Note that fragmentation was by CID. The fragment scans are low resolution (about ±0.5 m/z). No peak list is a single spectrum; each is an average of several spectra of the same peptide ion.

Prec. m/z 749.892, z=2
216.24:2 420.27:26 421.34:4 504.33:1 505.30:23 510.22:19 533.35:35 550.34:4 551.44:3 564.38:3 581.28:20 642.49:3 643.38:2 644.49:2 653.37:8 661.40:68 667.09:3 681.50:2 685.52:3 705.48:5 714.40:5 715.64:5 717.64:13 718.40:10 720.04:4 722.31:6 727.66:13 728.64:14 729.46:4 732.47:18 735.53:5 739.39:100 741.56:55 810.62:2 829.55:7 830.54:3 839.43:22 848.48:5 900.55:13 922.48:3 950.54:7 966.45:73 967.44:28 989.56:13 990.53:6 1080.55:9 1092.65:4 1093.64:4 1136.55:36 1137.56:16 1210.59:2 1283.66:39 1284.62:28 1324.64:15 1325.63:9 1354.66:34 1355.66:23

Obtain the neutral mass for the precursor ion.
Result 1497.769 Da; calc: (m/z − 1.00728) × 2.

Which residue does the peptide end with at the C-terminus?
Arginine, written R.

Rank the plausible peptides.
#1 (itraq4)-AFGLQVSAAGYDR (0.99)

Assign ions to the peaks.
216.24 b1 | 420.27 b3 | 421.34 b3 iso1 | 505.30 a4 | 510.22 y4 | 533.35 b4 | 564.38 y5-NH3 | 581.28 y5 | 642.49 y12²⁺ | 661.40 b5 | 722.31 y7-NH3 | 732.47 a6 | 739.39 y7 | 829.55 b7-H2O | 900.55 b8-H2O | 966.45 y9 | 967.44 y9 iso1 | 989.56 b9 | 990.53 b9 iso1 | 1136.55 y11 | 1137.56 y11 iso1 | 1283.66 y12 | 1284.62 y12 iso1 | 1324.64 b12 | 1325.63 b12 iso1